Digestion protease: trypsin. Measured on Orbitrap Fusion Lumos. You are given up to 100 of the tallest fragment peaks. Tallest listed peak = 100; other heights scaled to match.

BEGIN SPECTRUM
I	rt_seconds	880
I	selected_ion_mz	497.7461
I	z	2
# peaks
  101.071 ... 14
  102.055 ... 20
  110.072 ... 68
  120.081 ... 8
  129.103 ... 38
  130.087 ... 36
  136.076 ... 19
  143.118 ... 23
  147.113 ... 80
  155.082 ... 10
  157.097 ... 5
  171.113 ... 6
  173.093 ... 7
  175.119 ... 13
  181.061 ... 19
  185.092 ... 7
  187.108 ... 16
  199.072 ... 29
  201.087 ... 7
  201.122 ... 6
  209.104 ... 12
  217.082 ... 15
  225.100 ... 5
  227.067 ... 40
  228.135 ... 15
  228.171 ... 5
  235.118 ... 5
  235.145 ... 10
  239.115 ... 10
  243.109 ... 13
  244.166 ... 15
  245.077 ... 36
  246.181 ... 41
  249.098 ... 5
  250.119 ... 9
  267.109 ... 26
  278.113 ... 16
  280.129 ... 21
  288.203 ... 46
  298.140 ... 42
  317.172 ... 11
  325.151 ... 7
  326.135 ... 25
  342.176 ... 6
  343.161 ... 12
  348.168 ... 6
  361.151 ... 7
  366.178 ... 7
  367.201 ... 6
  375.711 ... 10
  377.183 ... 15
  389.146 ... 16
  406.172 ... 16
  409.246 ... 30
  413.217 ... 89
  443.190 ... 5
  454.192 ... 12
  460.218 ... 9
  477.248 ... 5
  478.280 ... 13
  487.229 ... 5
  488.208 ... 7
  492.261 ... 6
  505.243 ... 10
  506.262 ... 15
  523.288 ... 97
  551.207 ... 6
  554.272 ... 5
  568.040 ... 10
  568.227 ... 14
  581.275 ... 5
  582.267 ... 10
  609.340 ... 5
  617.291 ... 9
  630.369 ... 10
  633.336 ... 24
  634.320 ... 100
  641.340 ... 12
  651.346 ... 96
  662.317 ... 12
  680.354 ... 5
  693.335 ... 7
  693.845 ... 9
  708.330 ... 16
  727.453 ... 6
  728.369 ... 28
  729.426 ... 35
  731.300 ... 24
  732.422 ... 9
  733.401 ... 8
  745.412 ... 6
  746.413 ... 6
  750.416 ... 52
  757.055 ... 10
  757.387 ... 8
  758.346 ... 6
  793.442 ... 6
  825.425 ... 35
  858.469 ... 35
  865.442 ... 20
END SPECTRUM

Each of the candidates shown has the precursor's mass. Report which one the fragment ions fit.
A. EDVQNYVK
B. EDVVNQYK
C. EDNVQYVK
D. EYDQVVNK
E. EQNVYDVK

The answer is A, EDVQNYVK. Count the b and y ions that match: 9 for A, 6 for B, 7 for C, 2 for D and 3 for E.

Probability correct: 99%
Assignments:
y1	147.113
y2	246.181
y3	409.246
y4	523.288
y5	651.346
y6	750.416
y6(2+)	375.711
y7	865.442
b2	245.077
y1-H2O	129.103
y1-NH3	130.087
y2-H2O	228.171
y4-NH3	506.262
y5-NH3	634.320
y6-NH3(2+)	367.201
b2-H2O	227.067
b3-H2O	326.135
b4-H2O	454.192
b6-H2O	731.300
a1	102.055
a2	217.082
int VQ	228.135
int QN	243.109
int NY-CO	250.119
int NY	278.113
int VQN	342.176
int DVQ	343.161
int NYV	377.183
int QNY	406.172
int VQNY	505.243
imm Q	101.071
imm Y	136.076
Further peaks fit a co-eluting peptide: GLPSYPHPK (2+), giving b2 171.113, y2 244.166, y4 478.280, y5 641.340, y6 728.369, y7 825.425